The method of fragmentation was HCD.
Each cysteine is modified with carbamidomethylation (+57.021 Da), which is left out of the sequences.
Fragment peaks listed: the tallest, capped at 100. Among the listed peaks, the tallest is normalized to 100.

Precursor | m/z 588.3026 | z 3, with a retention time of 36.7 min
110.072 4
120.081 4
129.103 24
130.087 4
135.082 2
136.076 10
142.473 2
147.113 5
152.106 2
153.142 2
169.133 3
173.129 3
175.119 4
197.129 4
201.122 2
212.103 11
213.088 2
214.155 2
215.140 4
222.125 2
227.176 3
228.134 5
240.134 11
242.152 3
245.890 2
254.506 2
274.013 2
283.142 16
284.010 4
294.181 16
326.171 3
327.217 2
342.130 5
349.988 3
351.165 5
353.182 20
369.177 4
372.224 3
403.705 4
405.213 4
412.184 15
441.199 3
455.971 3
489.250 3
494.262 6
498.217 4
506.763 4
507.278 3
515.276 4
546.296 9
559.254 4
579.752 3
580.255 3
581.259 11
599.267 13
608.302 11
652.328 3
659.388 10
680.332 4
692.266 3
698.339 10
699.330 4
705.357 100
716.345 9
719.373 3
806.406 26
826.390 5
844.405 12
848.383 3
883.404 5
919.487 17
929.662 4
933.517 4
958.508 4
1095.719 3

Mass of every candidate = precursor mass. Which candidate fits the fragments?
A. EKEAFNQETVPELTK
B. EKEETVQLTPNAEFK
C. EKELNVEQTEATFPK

Answer B: EKEETVQLTPNAEFK. Matched b and y ions per candidate: 1 for A, 11 for B and 1 for C.

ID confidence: 99%
Assigned peaks: y1 at 147.11, y2 at 294.18, y4 at 494.26, y5 at 608.30, y6 at 705.36, y6++ at 353.18, y7 at 806.41, y7++ at 403.71, y8 at 919.49, b6 at 716.35, b7 at 844.41, y1-H2O at 129.10, y1-NH3 at 130.09, y3-H2O at 405.21, y9-H2O++ at 515.28, b2-H2O at 240.13, b3-H2O at 369.18, b4-H2O at 498.22, b5-H2O at 599.27, b6-H2O at 698.34, b7-H2O at 826.39, TV-CO internal at 173.13, LT-H2O internal at 197.13, TV internal at 201.12, PN internal at 212.10, QL-CO internal at 214.16, LT internal at 215.14, VQ internal at 228.13, QL internal at 242.15, PNA internal at 283.14, PNAE internal at 412.18, PNAEF internal at 559.25, immonium F at 120.08